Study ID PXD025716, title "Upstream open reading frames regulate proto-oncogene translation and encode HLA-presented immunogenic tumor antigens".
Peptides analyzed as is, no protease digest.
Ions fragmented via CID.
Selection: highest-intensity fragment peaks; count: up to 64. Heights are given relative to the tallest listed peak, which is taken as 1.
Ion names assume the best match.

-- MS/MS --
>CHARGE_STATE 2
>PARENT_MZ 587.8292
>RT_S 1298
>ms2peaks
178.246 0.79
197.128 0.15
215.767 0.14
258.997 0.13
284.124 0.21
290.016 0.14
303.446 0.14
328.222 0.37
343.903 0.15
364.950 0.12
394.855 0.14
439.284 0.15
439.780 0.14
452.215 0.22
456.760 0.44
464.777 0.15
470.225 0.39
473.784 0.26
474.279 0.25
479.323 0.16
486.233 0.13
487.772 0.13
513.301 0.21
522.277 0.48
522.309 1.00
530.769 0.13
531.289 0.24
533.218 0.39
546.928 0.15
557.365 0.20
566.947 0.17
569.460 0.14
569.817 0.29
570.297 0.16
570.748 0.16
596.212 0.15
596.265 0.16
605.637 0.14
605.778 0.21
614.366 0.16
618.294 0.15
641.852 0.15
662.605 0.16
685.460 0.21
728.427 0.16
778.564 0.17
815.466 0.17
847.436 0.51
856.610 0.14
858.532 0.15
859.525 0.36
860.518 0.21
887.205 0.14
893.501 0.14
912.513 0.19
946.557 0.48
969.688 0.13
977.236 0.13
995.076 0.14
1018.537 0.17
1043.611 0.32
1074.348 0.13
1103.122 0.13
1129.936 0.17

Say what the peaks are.
328.222 = y3 +PVL; 557.365 = y5 +TK; 685.460 = y6 +K; 859.525 = y8 +SS; 946.557 = y9 +S; 473.784 = y9^2; 1043.611 = y10 +P; 522.309 = y10^2; 618.294 = b6; 847.436 = b8 +TK; 522.277 = b10^2 +PV; 464.777 = y9-18^2; 513.301 = y10-18^2

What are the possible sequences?
MPSSSKTKPVL
P(correct): 99%

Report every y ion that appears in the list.
y3, y5, y6, y8, y9 and y10.

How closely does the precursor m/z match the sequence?
theoretical_mz=587.8286; error=+0.9 ppm.

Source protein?
Mediator of RNA polymerase II transcription subunit 12 (MED12, Q93074), residues 1407 to 1417.

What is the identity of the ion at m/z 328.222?
m/z 328.222 is y3: the last 3 residues (PVL), charge 1+.